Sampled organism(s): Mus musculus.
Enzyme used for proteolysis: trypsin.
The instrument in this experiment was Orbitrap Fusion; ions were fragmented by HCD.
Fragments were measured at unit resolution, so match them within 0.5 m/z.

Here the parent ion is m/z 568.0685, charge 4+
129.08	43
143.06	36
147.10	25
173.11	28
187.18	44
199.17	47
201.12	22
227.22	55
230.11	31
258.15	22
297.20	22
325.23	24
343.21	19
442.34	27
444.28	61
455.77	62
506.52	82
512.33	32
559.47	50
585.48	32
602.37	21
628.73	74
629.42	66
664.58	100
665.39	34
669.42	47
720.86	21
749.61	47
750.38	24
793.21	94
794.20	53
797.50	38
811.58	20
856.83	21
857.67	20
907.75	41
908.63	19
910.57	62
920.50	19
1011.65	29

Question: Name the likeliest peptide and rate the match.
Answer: AASLLTQSGLASSAPAKSPGAQKK
Match probability: 99%

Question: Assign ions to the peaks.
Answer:
y1+ +K	147.10
y10+	1011.65
y10++	506.52
y12++ +SA	585.48
y13++ +S	628.73
y14++ +A	664.58
y15++ +L	720.86
y16++ +G	749.61
y17++ +S	793.21
y18++ +Q	856.83
y19++ +T	907.75
b2+ +AA	143.06
b3+ +S	230.11
b4+ +L	343.21
y1-H2O+	129.08
y2-NH3+	258.15
b4-H2O+	325.23
b9-H2O+	811.58
b15-H2O++	669.42